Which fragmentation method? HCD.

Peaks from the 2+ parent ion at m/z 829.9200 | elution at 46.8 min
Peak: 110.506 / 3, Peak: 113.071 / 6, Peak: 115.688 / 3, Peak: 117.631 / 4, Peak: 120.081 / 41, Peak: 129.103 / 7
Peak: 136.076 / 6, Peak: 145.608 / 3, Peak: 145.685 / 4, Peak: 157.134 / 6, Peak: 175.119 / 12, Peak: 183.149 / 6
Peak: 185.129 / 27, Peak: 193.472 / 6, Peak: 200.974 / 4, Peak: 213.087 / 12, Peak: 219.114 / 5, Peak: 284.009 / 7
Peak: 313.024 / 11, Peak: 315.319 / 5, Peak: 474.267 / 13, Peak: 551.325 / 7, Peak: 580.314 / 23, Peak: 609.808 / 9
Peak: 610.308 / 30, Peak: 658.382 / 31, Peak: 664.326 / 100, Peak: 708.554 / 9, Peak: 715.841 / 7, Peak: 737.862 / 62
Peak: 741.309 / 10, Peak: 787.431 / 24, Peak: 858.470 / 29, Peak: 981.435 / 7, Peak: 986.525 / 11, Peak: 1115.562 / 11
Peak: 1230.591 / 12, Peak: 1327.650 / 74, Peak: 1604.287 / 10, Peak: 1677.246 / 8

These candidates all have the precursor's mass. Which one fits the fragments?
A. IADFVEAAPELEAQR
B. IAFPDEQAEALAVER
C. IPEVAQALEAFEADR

B.

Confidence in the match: 99%
Identified fragments: immonium F at 120.081, a2 at 157.134, y1 at 175.119, b2 at 185.129, internal PD at 213.087, internal AF at 219.114, y4 at 474.267, y6 at 658.382, y12 2+ at 664.326, y13 2+ at 737.862, y7 at 787.431, y8 at 858.470, y9 at 986.525, y10 at 1115.562, y11 at 1230.591, y12 at 1327.650